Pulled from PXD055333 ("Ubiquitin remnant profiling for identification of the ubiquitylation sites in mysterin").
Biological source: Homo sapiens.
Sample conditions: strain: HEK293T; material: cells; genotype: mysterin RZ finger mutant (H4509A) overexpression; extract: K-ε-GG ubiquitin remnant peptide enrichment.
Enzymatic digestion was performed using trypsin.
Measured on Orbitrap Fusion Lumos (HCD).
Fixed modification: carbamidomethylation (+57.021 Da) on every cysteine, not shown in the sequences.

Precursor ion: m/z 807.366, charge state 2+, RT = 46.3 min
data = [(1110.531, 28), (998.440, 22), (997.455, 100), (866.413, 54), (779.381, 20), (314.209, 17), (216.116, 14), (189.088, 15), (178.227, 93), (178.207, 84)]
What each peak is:
| m/z | ion |
|---|---|
| 779.381 | y6 |
| 866.413 | y7 |
| 997.455 | y8 |
| 1110.531 | y9 |
| 189.088 | a2 |
Interpretation: SEGETIMSSSMGK[GG]R
Certainty: 0.90
PTMs: a diglycine remnant of ubiquitin on K13
Calculated mass: 1612.7185 Da
Backbone bonds with an ion: 4 of 13
Protein match: Coatomer subunit delta (ARCN1, P48444)
Protein positions: 244-257